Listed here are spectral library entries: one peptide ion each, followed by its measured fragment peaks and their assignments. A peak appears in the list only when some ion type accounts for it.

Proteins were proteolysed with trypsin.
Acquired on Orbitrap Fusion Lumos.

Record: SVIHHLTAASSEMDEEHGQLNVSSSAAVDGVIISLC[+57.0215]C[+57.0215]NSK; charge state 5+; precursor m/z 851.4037
(215.103 | 0.05) (VD internal)
(272.124 | 0.11) (VDG internal)
(348.188 | 0.06) (y3)
(394.724 | 0.05) (b7²⁺)
(430.243 | 0.10) (b8²⁺)
(437.251 | 0.06) (b4)
(465.761 | 0.12) (b9²⁺)
(500.273 | 0.05) (b10-H2O²⁺)
(508.218 | 0.19) (y4)
(509.277 | 0.09) (b10²⁺)
(574.310 | 0.08) (b5)
(608.310 | 0.09) (b12-H2O²⁺)
(617.315 | 0.19) (b12²⁺)
(651.222 | 0.06) (y5-NH3)
(668.249 | 0.53) (y5)
(682.834 | 0.06) (b13²⁺)
(687.309 | 0.07) (b19³⁺)
(687.393 | 0.10) (b6)
(763.018 | 0.22) (b21³⁺)
(781.333 | 0.38) (y6)
(796.041 | 0.36) (b22³⁺)
(825.052 | 0.18) (b23³⁺)
(859.479 | 0.05) (b8)
(868.365 | 1.00) (y7)
(930.516 | 0.11) (b9)
(937.918 | 0.06) (b17²⁺)
(964.424 | 0.05) (y8-NH3)
(981.449 | 0.76) (y8)
(1017.548 | 0.05) (b10)
(1030.461 | 0.32) (b19²⁺)
(1087.002 | 0.33) (b20²⁺)
(1094.533 | 0.50) (y9)
(1135.020 | 0.05) (b21-H2O²⁺)
(1144.024 | 0.58) (b21²⁺)
(1193.558 | 0.36) (b22²⁺)
(1228.069 | 0.09) (b23-H2O²⁺)
(1237.073 | 0.10) (b23²⁺)
(1250.623 | 0.11) (y11)
(1272.086 | 0.08) (b24-NH3²⁺)
(1315.100 | 0.05) (b25-H2O²⁺)
(1315.603 | 0.10) (b25-NH3²⁺)
(1350.618 | 0.06) (b26-H2O²⁺)
(1359.626 | 0.07) (b26²⁺)
(1365.651 | 0.16) (y12)
(1395.144 | 0.09) (b27²⁺)
Certainty: confident, 99%

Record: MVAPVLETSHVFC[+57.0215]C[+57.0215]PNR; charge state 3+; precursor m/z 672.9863
(169.097 | 0.10) (AP internal)
(169.133 | 0.16) (PV-CO internal)
(175.119 | 0.20) (y1)
(197.128 | 0.21) (PV internal)
(203.121 | 1.00) (a2)
(231.116 | 0.54) (b2)
(302.153 | 0.13) (b3)
(386.215 | 0.08) (y3)
(546.245 | 0.11) (y4)
(572.604 | 0.13) (y14³⁺)
(588.755 | 0.10) (y9²⁺)
(639.279 | 0.08) (y10²⁺)
(694.794 | 0.11) (y11-H2O²⁺)
(703.799 | 0.10) (y11²⁺)
(706.274 | 0.17) (y5)
(760.342 | 0.56) (y12²⁺)
(809.874 | 0.20) (y13²⁺)
(853.343 | 0.53) (y6)
(858.401 | 0.83) (y14²⁺)
(893.920 | 0.79) (y15²⁺)
(943.454 | 0.09) (y16²⁺)
(952.410 | 0.25) (y7)
(1089.469 | 0.22) (y8)
(1176.504 | 0.24) (y9)
(1277.547 | 0.25) (y10)
(1406.595 | 0.15) (y11)
(1519.675 | 0.09) (y12)
Certainty: confident, 99%